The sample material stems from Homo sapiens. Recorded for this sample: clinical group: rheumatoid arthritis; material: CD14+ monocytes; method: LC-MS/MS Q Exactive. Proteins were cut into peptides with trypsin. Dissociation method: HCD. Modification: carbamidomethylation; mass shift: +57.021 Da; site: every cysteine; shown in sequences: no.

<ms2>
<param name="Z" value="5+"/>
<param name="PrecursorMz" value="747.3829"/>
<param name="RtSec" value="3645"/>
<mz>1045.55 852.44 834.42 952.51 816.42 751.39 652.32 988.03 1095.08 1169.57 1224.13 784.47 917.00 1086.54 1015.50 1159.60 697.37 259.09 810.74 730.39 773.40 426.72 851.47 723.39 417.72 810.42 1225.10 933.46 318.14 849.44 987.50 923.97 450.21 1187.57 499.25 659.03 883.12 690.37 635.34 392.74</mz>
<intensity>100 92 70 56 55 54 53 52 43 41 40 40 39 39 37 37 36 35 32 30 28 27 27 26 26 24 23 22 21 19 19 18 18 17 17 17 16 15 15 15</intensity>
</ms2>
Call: SRGFGFVTYATVEEVDAAMNARPHKVDGRVVEPK
How sure: fairly high, 90%
Formula: C164H258N48O50S
Monoisotopic mass: 3731.8842 Da
Matched intensity: 89%
Cleavages seen: 15 of 33
Neutral mass: 3731.878 Da
Order not fixed by the main ion series: S1-F6, N20-D27, G28-K34
Labelled peaks:
784.47	y(7)
392.74	y(7) 2+
851.47	y(15) 2+
917.00	y(16) 2+ +M
952.51	y(17) 2+ +A
635.34	y(17) 3+
988.03	y(18) 2+ +A
659.03	y(18) 3+
1045.55	y(19) 2+ +D
697.37	y(19) 3+
1095.08	y(20) 2+ +V
730.39	y(20) 3+
1159.60	y(21) 2+ +E
773.40	y(21) 3+
1224.13	y(22) 2+ +E
816.42	y(22) 3+
849.44	y(23) 3+ +V
883.12	y(24) 3+ +T
652.32	b(6)
751.39	b(7) +V
852.44	b(8) +T
426.72	b(8) 2+
1015.50	b(9) +Y
1086.54	b(10) +A
1187.57	b(11) +T
318.14	b(6)-NH3 2+
834.42	b(8)-H2O
417.72	b(8)-H2O 2+
499.25	b(9)-H2O 2+
1169.57	b(11)-H2O
723.39	a(7)
987.50	a(9)
259.09	internal EE